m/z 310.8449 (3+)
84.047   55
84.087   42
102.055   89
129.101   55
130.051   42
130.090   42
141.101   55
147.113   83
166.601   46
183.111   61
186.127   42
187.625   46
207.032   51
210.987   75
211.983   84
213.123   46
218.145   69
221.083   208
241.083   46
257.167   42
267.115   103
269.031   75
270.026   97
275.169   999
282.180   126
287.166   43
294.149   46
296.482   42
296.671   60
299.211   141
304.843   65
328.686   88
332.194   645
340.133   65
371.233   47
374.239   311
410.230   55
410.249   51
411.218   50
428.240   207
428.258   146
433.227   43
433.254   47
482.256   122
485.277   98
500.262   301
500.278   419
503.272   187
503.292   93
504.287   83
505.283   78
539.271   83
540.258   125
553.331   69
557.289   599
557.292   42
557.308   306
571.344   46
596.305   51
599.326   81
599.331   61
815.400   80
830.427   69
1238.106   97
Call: [Carbamidomethyl]-KLEEVGAK
Match confidence: more likely than not
Also possible: K[Carbamidomethyl]LEEVGAK - less likely
The peaks do not settle the modification site.
Organism: Helicobacter pylori | Measured neutral mass: 929.513 Da
Peak annotations under the best match:
immonium E: 102.055
b2-H2O²⁺: 141.101
y1: 147.113
b1: 186.127
y4²⁺: 187.625
y3: 275.169
b2-NH3: 282.180
b2: 299.211
p-H2O³⁺: 304.843
b5²⁺: 328.686
y4: 374.239
b3-H2O: 410.249
b3-NH3: 411.218
b3: 428.258
y5-H2O: 485.277
y5: 503.292
b4-NH3: 540.258
b4: 557.292

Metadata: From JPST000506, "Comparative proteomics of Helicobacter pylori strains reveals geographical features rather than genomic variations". Enzyme: trypsin.